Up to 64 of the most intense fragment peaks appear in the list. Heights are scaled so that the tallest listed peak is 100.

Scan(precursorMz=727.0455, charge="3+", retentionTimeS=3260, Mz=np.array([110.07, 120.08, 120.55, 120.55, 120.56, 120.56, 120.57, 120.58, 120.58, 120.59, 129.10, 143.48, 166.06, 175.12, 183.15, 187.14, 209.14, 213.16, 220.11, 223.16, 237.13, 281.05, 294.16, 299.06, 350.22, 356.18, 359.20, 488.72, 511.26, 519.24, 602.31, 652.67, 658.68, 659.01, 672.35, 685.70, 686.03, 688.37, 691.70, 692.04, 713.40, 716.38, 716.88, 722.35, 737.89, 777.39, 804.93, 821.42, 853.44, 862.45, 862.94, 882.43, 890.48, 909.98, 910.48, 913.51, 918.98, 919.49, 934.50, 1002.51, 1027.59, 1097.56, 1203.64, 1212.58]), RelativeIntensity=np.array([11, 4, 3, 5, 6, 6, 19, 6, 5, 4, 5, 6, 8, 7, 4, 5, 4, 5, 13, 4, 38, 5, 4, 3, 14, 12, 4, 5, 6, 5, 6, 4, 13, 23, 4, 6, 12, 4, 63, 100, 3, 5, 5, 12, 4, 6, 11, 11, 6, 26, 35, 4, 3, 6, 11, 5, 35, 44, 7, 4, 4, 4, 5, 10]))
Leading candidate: VHINGC(cam)H(cam)TLLSLALSM(ox)PSR (0.35); none of these (0.65)
Fragment ions: 237.13 is b2, 350.22 is b3, 110.07 is imm. H, 821.42 is y14-NH3²⁺, 175.12 is y1, 777.39 is y7, 488.72 is b8²⁺, 913.51 is y9-CH4SO, 359.20 is y3, 209.14 is a2, 713.40 is y7-CH4SO, 890.48 is y8

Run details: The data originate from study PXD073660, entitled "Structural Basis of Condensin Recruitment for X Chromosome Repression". Sample species: Caenorhabditis elegans. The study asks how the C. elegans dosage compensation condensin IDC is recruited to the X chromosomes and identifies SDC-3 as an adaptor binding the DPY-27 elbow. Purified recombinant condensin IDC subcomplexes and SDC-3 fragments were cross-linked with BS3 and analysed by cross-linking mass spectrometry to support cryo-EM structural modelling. Sample conditions: treatment: BS3 cross-linking; dose: 0.5 mM BS3; extract: in-gel trypsin digest of cross-linked bands. enzyme=trypsin. Which instrument? Orbitrap Ascend.